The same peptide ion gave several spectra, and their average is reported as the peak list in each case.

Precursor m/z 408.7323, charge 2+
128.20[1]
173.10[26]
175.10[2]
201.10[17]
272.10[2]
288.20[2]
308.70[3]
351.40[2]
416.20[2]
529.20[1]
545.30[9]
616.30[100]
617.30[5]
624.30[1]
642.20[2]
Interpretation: SIAEQIR (0.65); or SLAEQLR (0.35)
Mass alone cannot separate the I and L versions.
Ion assignments for the leading candidate: a2 = 173.10, y1 = 175.10, b2 = 201.10, b3 = 272.10, y2 = 288.20, y5^2+ = 308.70, y3 = 416.20, b5 = 529.20, y4 = 545.30, y5 = 616.30, y5 isotope = 617.30, b6-18 = 624.30

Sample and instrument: Sample origin: Schizosaccharomyces pombe. For these spectra the fragmentation method was CID. Fragment m/z values are accurate only to about 0.5.